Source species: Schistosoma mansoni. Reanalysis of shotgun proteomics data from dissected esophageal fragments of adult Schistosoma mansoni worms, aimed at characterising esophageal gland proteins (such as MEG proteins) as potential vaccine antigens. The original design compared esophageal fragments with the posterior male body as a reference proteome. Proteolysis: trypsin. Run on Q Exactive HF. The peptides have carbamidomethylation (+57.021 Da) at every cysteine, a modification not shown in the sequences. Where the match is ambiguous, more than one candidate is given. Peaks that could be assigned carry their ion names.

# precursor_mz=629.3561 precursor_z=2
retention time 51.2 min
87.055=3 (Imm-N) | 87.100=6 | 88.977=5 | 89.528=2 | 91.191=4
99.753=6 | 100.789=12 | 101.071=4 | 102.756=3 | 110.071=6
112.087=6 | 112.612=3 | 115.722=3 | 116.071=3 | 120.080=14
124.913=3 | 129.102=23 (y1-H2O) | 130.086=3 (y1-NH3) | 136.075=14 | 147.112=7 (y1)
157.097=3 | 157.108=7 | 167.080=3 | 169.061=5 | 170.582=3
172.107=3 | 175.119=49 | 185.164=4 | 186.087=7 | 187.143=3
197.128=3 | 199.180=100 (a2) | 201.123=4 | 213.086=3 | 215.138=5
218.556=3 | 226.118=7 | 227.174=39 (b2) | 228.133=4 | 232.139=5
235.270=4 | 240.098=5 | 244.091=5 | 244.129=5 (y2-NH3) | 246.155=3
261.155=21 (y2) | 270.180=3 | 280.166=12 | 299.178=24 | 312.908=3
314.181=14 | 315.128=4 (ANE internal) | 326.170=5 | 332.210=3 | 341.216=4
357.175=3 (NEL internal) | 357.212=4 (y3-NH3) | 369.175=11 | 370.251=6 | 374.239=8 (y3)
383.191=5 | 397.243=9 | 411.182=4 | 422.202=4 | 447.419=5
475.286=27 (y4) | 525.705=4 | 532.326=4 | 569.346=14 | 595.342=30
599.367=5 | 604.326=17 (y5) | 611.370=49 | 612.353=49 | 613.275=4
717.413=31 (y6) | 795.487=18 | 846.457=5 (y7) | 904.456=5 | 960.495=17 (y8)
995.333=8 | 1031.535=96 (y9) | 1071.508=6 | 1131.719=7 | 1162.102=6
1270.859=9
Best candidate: LLANELETLNK (secure)
Modified residues: none
Formula: C55H96N14O19
Bond coverage: 9 of 10
Protein match: t-SNARE coiled-coil homology domain-containing protein (A0A5K4FAV0)
Measured neutral mass: 1256.698 Da
Residues whose order the peaks leave open: none